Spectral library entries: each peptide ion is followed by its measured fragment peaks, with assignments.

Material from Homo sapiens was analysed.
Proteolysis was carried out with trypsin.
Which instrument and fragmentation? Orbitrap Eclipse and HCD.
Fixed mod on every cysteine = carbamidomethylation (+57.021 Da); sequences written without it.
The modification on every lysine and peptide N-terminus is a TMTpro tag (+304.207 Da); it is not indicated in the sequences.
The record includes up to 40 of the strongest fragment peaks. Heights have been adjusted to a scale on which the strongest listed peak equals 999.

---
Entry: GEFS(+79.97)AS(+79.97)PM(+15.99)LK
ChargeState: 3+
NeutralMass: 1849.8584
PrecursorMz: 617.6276
Mz: [120.080, 167.081, 181.614, 195.076, 208.107, 230.169, 245.095, 279.144, 305.213, 362.235, 372.750, 375.708, 388.287, 404.748, 424.216, 449.740, 451.319, 458.745, 463.282, 472.742, 491.277, 500.263, 514.261, 524.972, 530.975, 546.260, 552.308, 564.403, 585.015, 610.350, 620.334, 638.345, 647.439, 707.367, 711.438, 715.391, 715.890, 750.408, 778.402, 847.424]
abundance: [102, 251, 196, 87, 109, 108, 116, 559, 123, 114, 108, 191, 74, 152, 117, 154, 999, 772, 84, 230, 517, 65, 139, 104, 306, 109, 98, 767, 97, 150, 73, 593, 276, 74, 148, 69, 87, 318, 111, 341]
label: ["Imm-F", null, null, null, null, null, "internal-PM(+15.99)", null, "cleaved tag", "b1", "y4-CH4SO^2+", null, null, "y4^2+", null, null, "y1", null, "a2", null, "b2", null, null, null, null, null, null, "y2", null, "a3", "b3-H2O", "b3", "y3-CH4SO", "b4-H3PO4", "y3", null, null, null, "b5-H3PO4", null]
Confidence in the match: 99%

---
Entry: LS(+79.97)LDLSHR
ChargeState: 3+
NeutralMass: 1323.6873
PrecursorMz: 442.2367
Mz: [110.071, 110.096, 138.091, 155.118, 156.592, 158.092, 175.118, 183.112, 197.103, 200.108, 201.123, 208.071, 225.098, 230.169, 252.145, 256.650, 272.710, 286.708, 295.151, 304.230, 305.214, 312.177, 339.177, 381.198, 382.182, 390.303, 399.209, 414.278, 418.298, 435.324, 475.319, 487.319, 494.282, 495.266, 512.293, 572.408, 600.403, 609.309, 627.319, 715.430]
abundance: [136, 114, 36, 92, 68, 62, 393, 32, 32, 52, 77, 30, 167, 41, 53, 43, 114, 999, 96, 33, 326, 181, 30, 32, 84, 174, 685, 190, 401, 34, 33, 201, 34, 34, 377, 113, 109, 48, 282, 434]
label: ["Imm-H", null, null, null, "y2^2+", "y1-NH3", "y1", "internal-LS-H2O", "internal-SH-CO", "y3^2+", "internal-LS", null, "internal-SH", null, null, "y4^2+", null, null, "y2-NH3", null, "cleaved tag", "y2", null, "y3-H2O", "y3-NH3", "a1", "y3", null, "b1", null, null, "b2-H3PO4", "y4-H2O", "y4-NH3", "y4", null, "b3-H3PO4", "y5-H2O", "y5", "b4-H3PO4"]
Confidence in the match: 99%

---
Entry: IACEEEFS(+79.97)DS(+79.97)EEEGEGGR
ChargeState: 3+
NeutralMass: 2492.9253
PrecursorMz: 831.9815
Mz: [120.080, 158.092, 175.118, 181.615, 199.071, 232.140, 241.081, 259.092, 272.135, 289.161, 305.214, 355.124, 383.119, 390.303, 418.204, 418.298, 475.225, 489.335, 558.356, 586.257, 604.267, 621.370, 649.365, 715.299, 733.309, 750.413, 778.408, 862.351, 879.454, 907.449, 931.372, 1008.497, 1036.491, 1046.398, 1115.419, 1143.414, 1262.488, 1263.491, 1374.522, 1392.532]
abundance: [687, 153, 198, 138, 150, 111, 294, 202, 131, 750, 213, 113, 137, 291, 113, 999, 843, 971, 308, 153, 494, 154, 584, 142, 371, 175, 630, 139, 115, 515, 259, 104, 381, 112, 268, 185, 236, 321, 105, 100]
label: ["Imm-F", "y1-NH3", "y1", null, null, "y2", "internal-EE-H2O", "internal-EE", "y3-NH3", "y3", "cleaved tag", null, null, "a1", "y4", "b1", "y5", "b2", null, "y6-H2O", "y6", "a3", "b3", "y7-H2O", "y7", "a4", "b4", "y8", "a5", "b5", "y9-H3PO4", "a6", "b6", "y10-H3PO4", null, null, null, null, null, null]
Confidence in the match: 99%

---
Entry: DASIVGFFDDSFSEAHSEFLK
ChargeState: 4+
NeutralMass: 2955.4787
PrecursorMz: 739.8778
Mz: [110.071, 120.080, 136.075, 177.102, 181.616, 230.169, 235.107, 263.102, 267.148, 305.214, 395.734, 420.241, 451.319, 471.746, 491.278, 532.807, 538.352, 548.372, 550.315, 560.300, 564.404, 578.310, 663.399, 673.383, 676.362, 691.394, 711.472, 790.462, 793.412, 793.914, 840.514, 847.483, 851.428, 908.438, 908.940, 927.546, 982.473, 994.551, 1064.604, 1135.642]
abundance: [116, 999, 76, 129, 350, 84, 64, 65, 71, 109, 62, 137, 579, 79, 166, 114, 77, 88, 79, 286, 203, 832, 199, 186, 75, 930, 180, 234, 55, 87, 105, 501, 66, 93, 128, 278, 80, 76, 121, 71]
label: ["Imm-H", "Imm-F", null, null, null, null, "internal-SF", "internal-FD", null, "cleaved tag", null, "b1", "y1", null, "b2", "y6^2+", null, null, "a3", "b3-H2O", "y2", "b3", "a4", "b4-H2O", "y9^2+", "b4", "y3", "b5", "y11^2+", "y11^2+ 13C", "y4", "b6", null, "y13^2+", "y13^2+ 13C", "y5", null, "b7", "y6", "y7"]
Confidence in the match: 99%

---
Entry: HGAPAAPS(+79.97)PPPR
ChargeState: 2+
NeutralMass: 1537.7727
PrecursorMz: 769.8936
Mz: [175.118, 230.169, 264.133, 272.171, 305.213, 309.191, 352.197, 369.223, 414.277, 442.272, 449.249, 466.276, 499.294, 542.336, 570.331, 632.350, 710.426, 711.900, 720.850, 720.904, 729.909, 738.420, 781.463, 809.457, 871.476, 889.486, 942.513, 975.531, 999.534, 1017.544, 1136.592, 1211.637, 1262.640, 1278.666, 1279.664, 1283.675, 1284.678, 1285.681, 1297.675, 1303.692]
abundance: [49, 43, 37, 60, 61, 46, 92, 76, 112, 178, 76, 999, 140, 89, 315, 138, 30, 38, 31, 816, 256, 112, 34, 198, 192, 33, 46, 167, 198, 49, 61, 36, 30, 49, 188, 117, 133, 217, 45, 48]
label: ["y1", null, null, "y2", "cleaved tag", null, "y3-NH3", "y3", "a1", "b1", "y4-NH3", "y4", "b2", "a3", "b3", "y6-H3PO4", "a5", null, null, "precursor-H3PO4^2+", null, "b5", "a6", "b6", "y9-H3PO4", null, "y10-H3PO4", "b8-H3PO4", "y11-H3PO4", null, null, null, null, null, null, null, null, null, null, null]
Confidence in the match: 99%

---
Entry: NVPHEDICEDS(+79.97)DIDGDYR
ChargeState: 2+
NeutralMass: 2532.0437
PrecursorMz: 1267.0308
Mz: [110.071, 136.075, 158.092, 175.118, 181.612, 181.619, 206.091, 230.169, 235.118, 305.214, 321.154, 338.181, 382.134, 391.261, 418.253, 419.256, 479.187, 490.330, 510.229, 518.325, 590.219, 592.271, 625.256, 738.339, 752.436, 853.365, 881.478, 922.387, 941.401, 996.504, 1037.412, 1169.718, 1209.534, 1218.539, 1227.544, 1327.489, 1439.569, 1440.572, 1555.600, 1918.751]
abundance: [26, 71, 37, 123, 106, 70, 37, 35, 104, 39, 87, 999, 32, 85, 25, 682, 72, 281, 320, 361, 28, 31, 47, 149, 53, 43, 37, 95, 25, 82, 31, 28, 27, 179, 44, 27, 30, 60, 27, 41]
label: ["Imm-H", "Imm-Y", "y1-NH3", "y1", null, null, null, null, "internal-PH", "cleaved tag", "y2-NH3", "y2", "internal-HED", "a1", null, "b1", "internal-PHED", "a2", "y4", "b2", null, "internal-PHEDI", "y5", "y6", "b4", "y7", "b5", "y8-H3PO4", null, "b6", "y9-H3PO4", null, null, null, null, null, "y12-H3PO4", null, null, null]
Confidence in the match: 99%